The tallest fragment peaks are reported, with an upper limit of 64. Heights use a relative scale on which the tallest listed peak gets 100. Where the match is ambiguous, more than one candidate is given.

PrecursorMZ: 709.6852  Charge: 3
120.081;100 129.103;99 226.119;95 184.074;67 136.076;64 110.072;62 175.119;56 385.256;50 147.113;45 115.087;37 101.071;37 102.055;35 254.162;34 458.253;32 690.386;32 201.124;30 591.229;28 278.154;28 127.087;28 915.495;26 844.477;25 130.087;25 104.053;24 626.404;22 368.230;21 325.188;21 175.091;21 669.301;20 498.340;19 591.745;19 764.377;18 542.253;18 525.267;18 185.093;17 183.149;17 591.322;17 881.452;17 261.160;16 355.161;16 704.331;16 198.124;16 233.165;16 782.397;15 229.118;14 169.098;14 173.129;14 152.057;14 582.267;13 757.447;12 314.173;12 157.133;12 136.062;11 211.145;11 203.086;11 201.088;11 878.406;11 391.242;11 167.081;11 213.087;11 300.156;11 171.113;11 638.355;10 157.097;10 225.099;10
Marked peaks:
- y1, 147.113
- y2, 278.154
- y3, 391.242
- y5, 591.322
- y6, 690.386
- y8, 915.495
- y8^2+, 458.253
- b2, 203.086
- b5, 582.267
- b6, 669.301
- b7, 782.397
- b8, 881.452
- y1-18, 129.103
- y1-17, 130.087
- b7-18, 764.377
- a2, 175.091
- internal VAE, 300.156
- internal AEI, 314.173
- internal PQV, 325.188
- internal PQVAE, 525.267
- internal PQVAEI, 638.355
- imm Q, 101.071
- imm E, 102.055
- imm M, 104.053
- imm H, 110.072
First choice: AMLEHSLVESDPQVAEIMK - 0.99
PTMs: none | Chemical formula: C91H151N23O31S2 | Precursor error: -2.4 ppm | Intensity explained: 40% | Bonds covered: 11 of 18 | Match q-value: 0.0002 | Protein: Serine hydroxymethyltransferase, cytosolic (for, P34898) | Residues: 12-30 | Taxon: Neurospora crassa | Neutral mass: 2126.034 Da

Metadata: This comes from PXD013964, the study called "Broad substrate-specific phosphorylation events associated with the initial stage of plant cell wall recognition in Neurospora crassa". The sample was prepared from Neurospora crassa. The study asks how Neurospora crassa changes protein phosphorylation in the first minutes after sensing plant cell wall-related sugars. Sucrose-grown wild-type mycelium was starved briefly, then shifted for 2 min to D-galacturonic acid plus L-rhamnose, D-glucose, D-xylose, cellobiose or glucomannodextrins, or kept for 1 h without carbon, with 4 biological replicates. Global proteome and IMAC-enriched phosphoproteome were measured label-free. Recorded for this sample: strain: FGSC 2489; genotype: wild type; medium: Vogel's salts, pre-grown on 2% sucrose; treatment: glucomannodextrins; dose: 2 mM; time: 2 minute; extract: IMAC phosphopeptide enrichment. Cleavage enzyme: trypsin. The mass spectrometer was Q Exactive.